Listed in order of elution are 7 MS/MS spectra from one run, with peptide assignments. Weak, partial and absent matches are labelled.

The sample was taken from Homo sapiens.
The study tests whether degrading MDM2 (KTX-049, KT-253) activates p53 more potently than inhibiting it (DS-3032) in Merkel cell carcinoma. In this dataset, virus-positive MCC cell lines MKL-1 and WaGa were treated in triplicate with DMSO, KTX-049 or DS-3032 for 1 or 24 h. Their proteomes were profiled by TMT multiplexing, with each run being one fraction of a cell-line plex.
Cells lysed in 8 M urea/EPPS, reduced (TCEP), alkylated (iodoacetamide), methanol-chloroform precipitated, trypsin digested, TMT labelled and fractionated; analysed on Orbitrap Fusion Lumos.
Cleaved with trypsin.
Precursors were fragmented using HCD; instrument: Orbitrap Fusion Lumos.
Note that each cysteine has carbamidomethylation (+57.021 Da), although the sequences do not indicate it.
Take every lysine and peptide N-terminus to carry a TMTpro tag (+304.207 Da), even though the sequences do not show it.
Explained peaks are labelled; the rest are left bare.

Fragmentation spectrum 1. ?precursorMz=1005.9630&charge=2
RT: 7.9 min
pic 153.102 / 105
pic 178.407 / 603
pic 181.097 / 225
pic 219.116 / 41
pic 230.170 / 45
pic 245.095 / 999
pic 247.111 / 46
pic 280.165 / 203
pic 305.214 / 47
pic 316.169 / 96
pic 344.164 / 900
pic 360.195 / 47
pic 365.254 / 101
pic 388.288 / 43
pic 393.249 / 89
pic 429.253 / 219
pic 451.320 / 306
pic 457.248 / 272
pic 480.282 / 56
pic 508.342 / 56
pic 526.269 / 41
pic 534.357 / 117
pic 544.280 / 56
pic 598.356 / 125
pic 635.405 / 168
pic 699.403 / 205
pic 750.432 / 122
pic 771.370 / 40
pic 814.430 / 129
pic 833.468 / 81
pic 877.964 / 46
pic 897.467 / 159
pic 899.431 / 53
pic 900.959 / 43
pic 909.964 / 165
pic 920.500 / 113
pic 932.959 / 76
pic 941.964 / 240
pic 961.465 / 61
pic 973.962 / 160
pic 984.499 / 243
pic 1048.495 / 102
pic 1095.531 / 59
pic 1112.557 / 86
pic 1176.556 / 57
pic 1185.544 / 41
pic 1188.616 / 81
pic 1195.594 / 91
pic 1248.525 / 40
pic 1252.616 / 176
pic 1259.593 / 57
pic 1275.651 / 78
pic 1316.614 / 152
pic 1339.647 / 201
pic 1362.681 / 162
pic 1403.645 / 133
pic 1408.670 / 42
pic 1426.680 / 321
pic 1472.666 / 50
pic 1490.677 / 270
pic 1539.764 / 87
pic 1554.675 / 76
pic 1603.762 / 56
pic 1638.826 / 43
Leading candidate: no reliable match

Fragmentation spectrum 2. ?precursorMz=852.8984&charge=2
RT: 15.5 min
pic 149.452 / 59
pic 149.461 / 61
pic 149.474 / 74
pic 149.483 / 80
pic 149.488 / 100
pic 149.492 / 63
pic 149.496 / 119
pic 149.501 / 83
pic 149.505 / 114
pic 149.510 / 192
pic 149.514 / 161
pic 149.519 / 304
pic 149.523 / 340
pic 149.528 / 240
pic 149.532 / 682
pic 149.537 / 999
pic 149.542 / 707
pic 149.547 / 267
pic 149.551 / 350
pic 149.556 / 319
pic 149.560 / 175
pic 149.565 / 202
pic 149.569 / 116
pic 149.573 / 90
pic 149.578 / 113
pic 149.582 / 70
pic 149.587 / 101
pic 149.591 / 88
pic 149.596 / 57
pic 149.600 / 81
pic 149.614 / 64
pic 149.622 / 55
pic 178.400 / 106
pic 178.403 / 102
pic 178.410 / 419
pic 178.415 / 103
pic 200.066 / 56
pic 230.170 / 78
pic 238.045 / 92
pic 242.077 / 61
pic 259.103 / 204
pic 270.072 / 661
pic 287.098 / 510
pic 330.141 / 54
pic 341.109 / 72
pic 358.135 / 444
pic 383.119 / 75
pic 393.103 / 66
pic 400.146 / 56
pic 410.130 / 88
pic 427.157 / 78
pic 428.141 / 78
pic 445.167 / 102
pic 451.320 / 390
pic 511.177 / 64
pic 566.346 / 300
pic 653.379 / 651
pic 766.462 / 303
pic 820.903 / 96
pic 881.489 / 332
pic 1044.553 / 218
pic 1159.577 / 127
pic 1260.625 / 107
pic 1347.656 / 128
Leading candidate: unidentified

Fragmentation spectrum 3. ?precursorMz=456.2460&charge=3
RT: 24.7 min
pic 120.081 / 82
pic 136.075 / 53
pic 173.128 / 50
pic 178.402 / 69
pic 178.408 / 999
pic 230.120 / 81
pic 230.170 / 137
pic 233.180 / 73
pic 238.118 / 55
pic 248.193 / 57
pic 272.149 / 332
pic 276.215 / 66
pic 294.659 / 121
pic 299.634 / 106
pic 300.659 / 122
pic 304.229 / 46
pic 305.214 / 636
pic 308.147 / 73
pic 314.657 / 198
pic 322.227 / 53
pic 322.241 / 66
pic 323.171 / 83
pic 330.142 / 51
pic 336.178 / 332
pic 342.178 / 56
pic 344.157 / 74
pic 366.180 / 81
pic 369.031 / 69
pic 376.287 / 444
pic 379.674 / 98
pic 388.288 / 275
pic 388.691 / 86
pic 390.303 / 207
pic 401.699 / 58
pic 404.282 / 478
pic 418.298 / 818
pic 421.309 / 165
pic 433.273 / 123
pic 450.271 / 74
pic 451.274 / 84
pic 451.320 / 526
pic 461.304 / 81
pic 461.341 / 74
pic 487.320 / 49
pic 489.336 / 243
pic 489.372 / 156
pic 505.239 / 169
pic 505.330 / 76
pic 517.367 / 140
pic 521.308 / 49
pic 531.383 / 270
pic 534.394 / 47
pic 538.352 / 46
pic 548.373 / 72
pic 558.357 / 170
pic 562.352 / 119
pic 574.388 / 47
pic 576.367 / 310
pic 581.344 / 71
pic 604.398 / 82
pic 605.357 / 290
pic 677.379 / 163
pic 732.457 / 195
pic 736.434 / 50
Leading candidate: none found

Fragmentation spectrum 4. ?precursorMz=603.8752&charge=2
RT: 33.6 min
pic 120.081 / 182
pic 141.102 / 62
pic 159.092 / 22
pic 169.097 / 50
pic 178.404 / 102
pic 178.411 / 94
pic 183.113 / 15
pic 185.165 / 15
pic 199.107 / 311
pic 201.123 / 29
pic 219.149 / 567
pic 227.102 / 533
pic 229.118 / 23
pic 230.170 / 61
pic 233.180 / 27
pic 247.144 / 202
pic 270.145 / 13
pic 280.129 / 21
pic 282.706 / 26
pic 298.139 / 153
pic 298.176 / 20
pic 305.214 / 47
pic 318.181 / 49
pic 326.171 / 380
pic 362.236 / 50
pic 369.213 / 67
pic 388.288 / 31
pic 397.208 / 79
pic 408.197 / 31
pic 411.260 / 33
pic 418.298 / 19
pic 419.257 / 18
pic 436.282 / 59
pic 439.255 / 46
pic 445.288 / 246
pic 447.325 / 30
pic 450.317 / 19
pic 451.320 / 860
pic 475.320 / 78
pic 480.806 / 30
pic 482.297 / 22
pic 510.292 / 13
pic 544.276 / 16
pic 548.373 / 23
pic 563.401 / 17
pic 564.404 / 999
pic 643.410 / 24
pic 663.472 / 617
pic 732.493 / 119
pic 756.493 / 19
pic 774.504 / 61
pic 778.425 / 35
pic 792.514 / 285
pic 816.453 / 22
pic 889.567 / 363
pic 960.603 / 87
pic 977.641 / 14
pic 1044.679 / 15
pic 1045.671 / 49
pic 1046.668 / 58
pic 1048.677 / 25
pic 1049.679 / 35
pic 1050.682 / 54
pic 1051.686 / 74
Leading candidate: unassigned

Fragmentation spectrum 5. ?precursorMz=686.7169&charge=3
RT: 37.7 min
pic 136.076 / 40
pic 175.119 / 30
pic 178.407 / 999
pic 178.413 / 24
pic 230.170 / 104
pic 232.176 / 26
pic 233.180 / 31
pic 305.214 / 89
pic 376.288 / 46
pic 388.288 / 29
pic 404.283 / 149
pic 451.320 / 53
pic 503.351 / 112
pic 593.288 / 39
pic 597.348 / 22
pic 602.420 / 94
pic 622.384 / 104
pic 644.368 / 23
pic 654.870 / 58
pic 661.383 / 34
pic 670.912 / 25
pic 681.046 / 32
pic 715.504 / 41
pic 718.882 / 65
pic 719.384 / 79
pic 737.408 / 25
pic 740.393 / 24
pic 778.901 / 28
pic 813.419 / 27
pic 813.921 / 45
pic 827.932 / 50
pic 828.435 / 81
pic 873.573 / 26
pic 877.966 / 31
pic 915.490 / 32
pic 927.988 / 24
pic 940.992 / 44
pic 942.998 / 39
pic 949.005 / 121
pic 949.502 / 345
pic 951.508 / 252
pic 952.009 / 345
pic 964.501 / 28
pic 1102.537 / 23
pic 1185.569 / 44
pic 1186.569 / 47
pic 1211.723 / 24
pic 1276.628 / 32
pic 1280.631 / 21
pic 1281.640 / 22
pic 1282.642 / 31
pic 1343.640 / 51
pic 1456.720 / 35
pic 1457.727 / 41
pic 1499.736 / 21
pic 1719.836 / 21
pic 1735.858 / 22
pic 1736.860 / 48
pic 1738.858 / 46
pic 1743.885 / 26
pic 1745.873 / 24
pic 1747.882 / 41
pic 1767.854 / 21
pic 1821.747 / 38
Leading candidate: no reliable match

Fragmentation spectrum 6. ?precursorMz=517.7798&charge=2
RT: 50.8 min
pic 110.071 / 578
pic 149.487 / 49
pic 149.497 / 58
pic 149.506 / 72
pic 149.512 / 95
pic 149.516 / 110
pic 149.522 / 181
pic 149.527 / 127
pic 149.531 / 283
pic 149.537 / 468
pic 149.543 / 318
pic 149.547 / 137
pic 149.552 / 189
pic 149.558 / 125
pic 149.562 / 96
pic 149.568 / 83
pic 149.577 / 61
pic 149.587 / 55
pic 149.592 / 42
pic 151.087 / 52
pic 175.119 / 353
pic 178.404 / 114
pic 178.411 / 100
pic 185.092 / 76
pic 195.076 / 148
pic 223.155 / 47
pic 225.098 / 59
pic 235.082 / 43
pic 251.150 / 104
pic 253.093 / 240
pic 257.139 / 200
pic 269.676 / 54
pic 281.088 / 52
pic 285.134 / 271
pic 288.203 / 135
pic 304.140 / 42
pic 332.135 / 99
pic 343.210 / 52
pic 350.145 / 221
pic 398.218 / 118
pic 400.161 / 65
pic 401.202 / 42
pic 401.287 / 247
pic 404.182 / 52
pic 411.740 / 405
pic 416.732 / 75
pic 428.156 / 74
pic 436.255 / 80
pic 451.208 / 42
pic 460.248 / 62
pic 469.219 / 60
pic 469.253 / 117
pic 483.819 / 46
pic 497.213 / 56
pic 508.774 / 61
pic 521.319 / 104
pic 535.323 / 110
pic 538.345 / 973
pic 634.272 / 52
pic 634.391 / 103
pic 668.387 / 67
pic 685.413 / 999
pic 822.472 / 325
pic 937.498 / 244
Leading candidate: no peptide assigned

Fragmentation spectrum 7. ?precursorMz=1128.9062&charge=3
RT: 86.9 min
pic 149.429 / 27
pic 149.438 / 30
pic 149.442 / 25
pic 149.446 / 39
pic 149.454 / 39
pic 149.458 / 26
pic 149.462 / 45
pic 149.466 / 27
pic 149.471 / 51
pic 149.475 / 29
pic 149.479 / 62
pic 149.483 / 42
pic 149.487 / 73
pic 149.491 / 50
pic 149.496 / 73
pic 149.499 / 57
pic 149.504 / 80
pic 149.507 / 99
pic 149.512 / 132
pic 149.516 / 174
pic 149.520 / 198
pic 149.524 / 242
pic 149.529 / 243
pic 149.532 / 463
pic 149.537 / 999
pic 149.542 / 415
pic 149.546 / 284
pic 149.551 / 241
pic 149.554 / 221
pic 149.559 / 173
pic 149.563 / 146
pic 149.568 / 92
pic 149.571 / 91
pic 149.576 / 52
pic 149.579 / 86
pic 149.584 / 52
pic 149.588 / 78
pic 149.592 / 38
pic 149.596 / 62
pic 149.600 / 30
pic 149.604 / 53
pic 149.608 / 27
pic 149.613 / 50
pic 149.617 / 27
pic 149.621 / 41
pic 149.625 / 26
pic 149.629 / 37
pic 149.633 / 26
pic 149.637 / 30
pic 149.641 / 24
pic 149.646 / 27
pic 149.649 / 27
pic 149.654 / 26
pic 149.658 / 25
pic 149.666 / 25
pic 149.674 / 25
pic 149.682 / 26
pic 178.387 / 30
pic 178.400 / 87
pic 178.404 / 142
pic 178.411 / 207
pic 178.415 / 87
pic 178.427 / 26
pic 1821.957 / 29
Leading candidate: unidentified